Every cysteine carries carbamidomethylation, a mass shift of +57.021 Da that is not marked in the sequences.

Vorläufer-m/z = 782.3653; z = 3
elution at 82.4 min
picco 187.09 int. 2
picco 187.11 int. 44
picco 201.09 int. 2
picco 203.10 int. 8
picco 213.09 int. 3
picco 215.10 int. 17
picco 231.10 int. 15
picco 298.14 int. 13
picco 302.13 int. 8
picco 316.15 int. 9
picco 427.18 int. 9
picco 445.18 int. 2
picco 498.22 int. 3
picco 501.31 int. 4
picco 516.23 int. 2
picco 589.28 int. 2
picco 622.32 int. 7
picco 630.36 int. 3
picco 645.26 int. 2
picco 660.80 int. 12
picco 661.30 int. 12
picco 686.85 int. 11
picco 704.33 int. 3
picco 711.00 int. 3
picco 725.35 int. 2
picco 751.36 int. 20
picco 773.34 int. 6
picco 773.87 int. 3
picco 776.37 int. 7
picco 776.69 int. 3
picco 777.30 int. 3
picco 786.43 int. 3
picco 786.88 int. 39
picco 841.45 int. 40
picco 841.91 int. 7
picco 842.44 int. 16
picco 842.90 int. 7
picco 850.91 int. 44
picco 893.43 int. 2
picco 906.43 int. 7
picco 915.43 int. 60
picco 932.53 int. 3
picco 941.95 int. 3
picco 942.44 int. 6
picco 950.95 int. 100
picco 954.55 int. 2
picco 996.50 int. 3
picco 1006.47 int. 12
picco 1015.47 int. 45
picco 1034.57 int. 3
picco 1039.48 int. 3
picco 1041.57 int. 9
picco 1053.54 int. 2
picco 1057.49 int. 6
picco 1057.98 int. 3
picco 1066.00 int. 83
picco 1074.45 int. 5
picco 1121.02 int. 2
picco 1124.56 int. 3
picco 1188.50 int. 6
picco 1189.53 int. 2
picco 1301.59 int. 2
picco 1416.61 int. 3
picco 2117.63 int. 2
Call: DVTEAEQAEEQ[+0.9840]ARQEEQVVR (confidence 50%) / DVTEAEQAEEQARQ[+0.9840]EEQVVR (confidence 50%)
The fragments leave the site open.
From protein: Transducin beta-like protein 3 (TBL3, Q12788) | Protein positions: 634-653
Ion assignments, assuming the first: 950.95 [y16 2+]; 1066.00 [y18 2+]; 915.43 [y15 2+]; 1015.47 [y17 2+]; 187.11 [a2]; 850.91 [y14 2+]; 786.88 [y13 2+]; 751.36 [y12 2+]; 215.10 [b2]; 231.10 [internal TE]; 298.14 [b3-H2O]; 1006.47 [y17-H2O 2+]; 686.85 [y11 2+]; 427.18 [b4-H2O]; 316.15 [b3]; 302.13 [internal TEA]; 203.10 [internal TE-CO]; 906.43 [y15-H2O 2+]; 622.32 [y10 2+]; 841.91 [y14-H2O 2+]; 776.37 [prec-H2O 3+]; 942.44 [y16-NH3 2+]; 1057.49 [y18-NH3 2+]; 501.31 [y4]; 498.22 [b5-H2O]; 776.69 [prec-NH3 3+]; 213.09 [internal TE-H2O]; 630.36 [y5]; 711.00 [y18 3+]; 941.95 [y16-H2O 2+]; 201.09 [internal EA]; 516.23 [b5]

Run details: The sample under study is from Homo sapiens. Conditions of this sample: run type: fraction series; material: cell lysate tryptic digest; method: 2D SCX-RP UHPLC-MS/MS, long gradients; fraction: SCX 20 mM salt step. Proteolytic enzyme: trypsin. Fragmentation = HCD.